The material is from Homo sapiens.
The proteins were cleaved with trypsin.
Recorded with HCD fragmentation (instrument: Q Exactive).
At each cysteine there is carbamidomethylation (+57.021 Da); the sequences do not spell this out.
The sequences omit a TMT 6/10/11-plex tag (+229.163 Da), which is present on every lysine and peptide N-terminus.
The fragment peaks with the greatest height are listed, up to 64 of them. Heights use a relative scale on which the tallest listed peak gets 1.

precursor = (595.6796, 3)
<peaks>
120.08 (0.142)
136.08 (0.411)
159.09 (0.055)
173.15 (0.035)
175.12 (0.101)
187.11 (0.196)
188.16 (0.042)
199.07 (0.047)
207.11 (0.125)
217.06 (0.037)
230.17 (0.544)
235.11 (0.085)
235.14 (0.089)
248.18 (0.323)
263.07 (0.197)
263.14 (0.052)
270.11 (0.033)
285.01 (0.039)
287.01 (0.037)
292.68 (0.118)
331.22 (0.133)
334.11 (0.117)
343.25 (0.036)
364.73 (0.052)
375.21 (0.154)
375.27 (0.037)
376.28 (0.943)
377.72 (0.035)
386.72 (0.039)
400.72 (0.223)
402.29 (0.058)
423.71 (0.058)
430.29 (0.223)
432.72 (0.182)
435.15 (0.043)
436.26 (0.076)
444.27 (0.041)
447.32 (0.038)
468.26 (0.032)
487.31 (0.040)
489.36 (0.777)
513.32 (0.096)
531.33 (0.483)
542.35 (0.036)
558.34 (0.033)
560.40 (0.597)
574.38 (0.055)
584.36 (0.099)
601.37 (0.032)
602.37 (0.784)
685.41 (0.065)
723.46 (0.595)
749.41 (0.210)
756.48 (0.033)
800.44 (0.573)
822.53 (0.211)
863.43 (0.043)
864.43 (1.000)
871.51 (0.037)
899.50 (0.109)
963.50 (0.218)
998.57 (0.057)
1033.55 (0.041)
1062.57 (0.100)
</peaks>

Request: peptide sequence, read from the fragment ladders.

Neutral mass 1784.017 Da (precursor m/z 595.6796, 3+).

The y series goes from the C-terminus, and its starting value is water plus a proton (19.018):
y1 376.28: +357.26 = K(+229.16)
y2 489.36: +113.08 = L/I
y3 560.40: +71.04 = A
y4 723.46: +163.06 = Y
y5 822.53: +99.07 = V
Taking the last y ion from MH+ leaves 962.49 = residues not identified by this step

The b-ion series, read from the N-terminus, with a start of 1.007 (one proton):
b1 331.22: +330.21 = T with the terminal +229.16
b2 430.29: +99.07 = V
b3 531.33: +101.04 = T
b4 602.37: +71.04 = A
b5 749.41: +147.04 = M(+15.99)
b6 864.43: +115.02 = D
b7 963.50: +99.07 = V
b8 1062.57: +99.07 = V

The spectrum matches TVTAM[Oxidation]DVVYALK, whose calculated mass is 1784.016 Da. These steps cannot tell L from I.

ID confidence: confident
Assignments: 136.08 (immonium Y); 207.11 (YA-CO internal); 230.17 (intact tag); 235.11 (YA internal); 235.14 (VY-CO internal); 263.07 (M[Oxidation]D internal); 263.14 (VY internal); 331.22 (b1); 334.11 (AM[Oxidation]D internal); 376.28 (y1); 402.29 (a2); 430.29 (b2); 435.15 (TAM[Oxidation]D internal); 489.36 (y2); 513.32 (b3-H2O); 531.33 (b3); 560.40 (y3); 574.38 (a4); 584.36 (b4-H2O); 602.37 (b4); 685.41 (b5-CH4SO); 723.46 (y4); 749.41 (b5); 800.44 (b6-CH4SO); 822.53 (y5); 864.43 (b6); 899.50 (b7-CH4SO); 963.50 (b7); 998.57 (b8-CH4SO); 1062.57 (b8)